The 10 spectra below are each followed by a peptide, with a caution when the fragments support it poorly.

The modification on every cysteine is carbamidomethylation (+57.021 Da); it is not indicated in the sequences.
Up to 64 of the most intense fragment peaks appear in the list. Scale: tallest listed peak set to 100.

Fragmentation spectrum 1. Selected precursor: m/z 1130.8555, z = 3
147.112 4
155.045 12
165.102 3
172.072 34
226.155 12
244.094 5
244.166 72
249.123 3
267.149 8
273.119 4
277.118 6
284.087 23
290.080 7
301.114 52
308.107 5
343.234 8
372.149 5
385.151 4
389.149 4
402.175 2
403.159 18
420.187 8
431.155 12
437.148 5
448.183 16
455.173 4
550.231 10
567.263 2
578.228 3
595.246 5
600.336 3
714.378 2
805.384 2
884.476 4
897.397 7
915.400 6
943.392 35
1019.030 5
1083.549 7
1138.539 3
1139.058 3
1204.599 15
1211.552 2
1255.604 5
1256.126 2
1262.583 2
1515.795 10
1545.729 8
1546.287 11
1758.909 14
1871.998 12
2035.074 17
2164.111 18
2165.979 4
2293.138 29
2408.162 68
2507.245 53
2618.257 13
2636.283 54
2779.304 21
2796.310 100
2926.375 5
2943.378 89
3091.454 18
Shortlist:
* GNEFFCEVDEEYIQDRFNLTGLNEQVPK [0.99]
Elemental formula: C149H220N38O51S; Organism: Caenorhabditis elegans
Labelled peaks:
147.11,y1+
155.05,b2-NH3+
172.07,b2+
226.16,y2-H2O+
244.09,NE internal
244.17,y2+
249.12,EF-CO internal
273.12,a3+
277.12,EF internal
284.09,b3-NH3+
290.08,CE internal
301.11,b3+
308.11,FC internal
343.23,y3+
372.15,NEQ internal
389.15,CEV internal
420.19,a4+
431.16,b4-NH3+
437.15,FCE internal
448.18,b4+
455.17,FFC internal
578.23,b5-NH3+
595.25,b5+
600.34,y5+
714.38,y6+
884.48,y8+
1204.60,y20++
1545.73,y25++
1758.91,y15+
1872.00,y16+
2035.07,y17+
2164.11,y18+
2293.14,y19+
2408.16,y20+
2507.25,y21+
2618.26,y22-H2O+
2636.28,y22+
2779.30,y23-NH3+
2796.31,y23+
2926.38,y24-NH3+
2943.38,y24+

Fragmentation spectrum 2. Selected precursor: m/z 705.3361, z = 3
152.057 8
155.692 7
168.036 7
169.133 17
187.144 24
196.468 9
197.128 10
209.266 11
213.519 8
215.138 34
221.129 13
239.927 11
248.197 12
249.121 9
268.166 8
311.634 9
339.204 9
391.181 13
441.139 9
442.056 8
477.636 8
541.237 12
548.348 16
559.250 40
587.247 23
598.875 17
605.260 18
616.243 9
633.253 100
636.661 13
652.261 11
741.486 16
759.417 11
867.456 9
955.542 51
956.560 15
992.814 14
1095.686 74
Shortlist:
* TFTDCFNCLPVAAIIDEK [0.60]
Labelled peaks:
221.13,a2+
249.12,b2+
391.18,y3+
759.42,y7+
955.54,y9+

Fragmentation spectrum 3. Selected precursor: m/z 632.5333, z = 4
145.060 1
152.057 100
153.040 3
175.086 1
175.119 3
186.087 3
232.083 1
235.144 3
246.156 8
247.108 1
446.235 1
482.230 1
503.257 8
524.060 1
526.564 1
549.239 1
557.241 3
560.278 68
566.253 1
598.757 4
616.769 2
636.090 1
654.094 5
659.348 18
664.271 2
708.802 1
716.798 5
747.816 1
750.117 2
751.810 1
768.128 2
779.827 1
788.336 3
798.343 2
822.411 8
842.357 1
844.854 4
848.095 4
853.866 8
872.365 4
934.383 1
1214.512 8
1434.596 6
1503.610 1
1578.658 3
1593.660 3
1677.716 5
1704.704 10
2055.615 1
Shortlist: no reliable match

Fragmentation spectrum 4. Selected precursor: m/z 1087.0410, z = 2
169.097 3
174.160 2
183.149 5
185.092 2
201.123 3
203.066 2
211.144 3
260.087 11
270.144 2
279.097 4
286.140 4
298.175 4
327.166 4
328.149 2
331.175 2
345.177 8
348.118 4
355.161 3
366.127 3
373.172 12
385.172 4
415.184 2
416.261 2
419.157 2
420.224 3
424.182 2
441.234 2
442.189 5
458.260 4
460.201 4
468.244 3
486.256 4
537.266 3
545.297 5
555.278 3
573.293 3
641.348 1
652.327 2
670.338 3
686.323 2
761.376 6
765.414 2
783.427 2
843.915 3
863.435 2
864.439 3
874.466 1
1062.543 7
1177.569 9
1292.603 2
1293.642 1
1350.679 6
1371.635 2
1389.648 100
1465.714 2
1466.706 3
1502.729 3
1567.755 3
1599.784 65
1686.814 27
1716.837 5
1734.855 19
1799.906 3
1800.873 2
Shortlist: unknown

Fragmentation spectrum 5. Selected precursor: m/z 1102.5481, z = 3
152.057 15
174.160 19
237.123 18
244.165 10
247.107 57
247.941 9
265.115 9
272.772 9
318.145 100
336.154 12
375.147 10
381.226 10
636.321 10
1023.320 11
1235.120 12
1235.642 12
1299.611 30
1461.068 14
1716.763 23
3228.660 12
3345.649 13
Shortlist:
* YTALDSTSPLVSIELTDSISDDTSNVSLHPK [0.60]
Labelled peaks:
237.12,a2+
244.17,y2+
247.11,b2-H2O+
265.12,b2+
318.15,b3-H2O+
336.15,b3+
381.23,y3+
1299.61,y12+

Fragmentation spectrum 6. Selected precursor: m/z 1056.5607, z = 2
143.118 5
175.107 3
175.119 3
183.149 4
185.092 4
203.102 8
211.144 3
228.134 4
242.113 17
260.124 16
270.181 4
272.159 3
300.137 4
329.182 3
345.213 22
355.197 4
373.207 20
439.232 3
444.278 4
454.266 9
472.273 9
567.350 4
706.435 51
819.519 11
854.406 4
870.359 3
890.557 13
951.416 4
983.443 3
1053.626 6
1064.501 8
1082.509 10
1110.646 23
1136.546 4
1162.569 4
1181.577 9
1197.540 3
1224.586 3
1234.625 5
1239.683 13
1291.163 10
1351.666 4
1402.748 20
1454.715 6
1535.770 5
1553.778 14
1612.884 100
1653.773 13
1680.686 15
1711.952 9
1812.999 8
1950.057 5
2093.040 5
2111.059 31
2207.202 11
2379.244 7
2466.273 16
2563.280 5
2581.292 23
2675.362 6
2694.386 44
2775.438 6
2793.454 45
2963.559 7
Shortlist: no peptide assigned

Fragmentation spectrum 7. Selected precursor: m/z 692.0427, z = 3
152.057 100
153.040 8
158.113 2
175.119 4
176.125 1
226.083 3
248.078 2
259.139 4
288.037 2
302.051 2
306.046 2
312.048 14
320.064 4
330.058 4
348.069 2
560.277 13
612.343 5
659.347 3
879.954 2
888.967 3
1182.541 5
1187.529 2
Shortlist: no peptide assigned

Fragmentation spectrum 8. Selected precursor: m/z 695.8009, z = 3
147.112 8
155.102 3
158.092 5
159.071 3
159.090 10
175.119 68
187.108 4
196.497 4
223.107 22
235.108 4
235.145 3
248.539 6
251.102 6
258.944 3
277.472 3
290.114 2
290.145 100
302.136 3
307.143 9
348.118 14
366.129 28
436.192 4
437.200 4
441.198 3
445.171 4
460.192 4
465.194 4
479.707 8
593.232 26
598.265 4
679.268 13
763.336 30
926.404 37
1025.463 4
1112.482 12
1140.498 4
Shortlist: no reliable match

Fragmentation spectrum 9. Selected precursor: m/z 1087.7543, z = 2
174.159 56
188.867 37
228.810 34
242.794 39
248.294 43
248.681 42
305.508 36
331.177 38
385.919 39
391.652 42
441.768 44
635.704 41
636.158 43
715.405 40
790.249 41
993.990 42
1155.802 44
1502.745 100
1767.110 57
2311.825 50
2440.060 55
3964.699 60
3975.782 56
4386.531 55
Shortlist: no reliable match

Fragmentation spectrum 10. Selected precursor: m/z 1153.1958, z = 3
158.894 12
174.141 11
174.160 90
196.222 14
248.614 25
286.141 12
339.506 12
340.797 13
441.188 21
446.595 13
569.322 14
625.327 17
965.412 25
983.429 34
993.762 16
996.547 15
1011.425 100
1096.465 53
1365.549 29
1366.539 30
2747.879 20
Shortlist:
* EGVIAVDAVAAEPDIVQENATSTDDANNEDQEK [0.60]
Labelled peaks:
286.14,b3+
569.32,b6+
996.55,b11+
1365.55,y12+

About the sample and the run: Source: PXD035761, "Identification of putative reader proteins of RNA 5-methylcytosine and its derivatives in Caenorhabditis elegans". This sample is of Caenorhabditis elegans origin. Digest: trypsin. Mass spectrometer used: Q Exactive. Processing: isotope clusters collapsed and converted to charge 1; other peaks left as measured.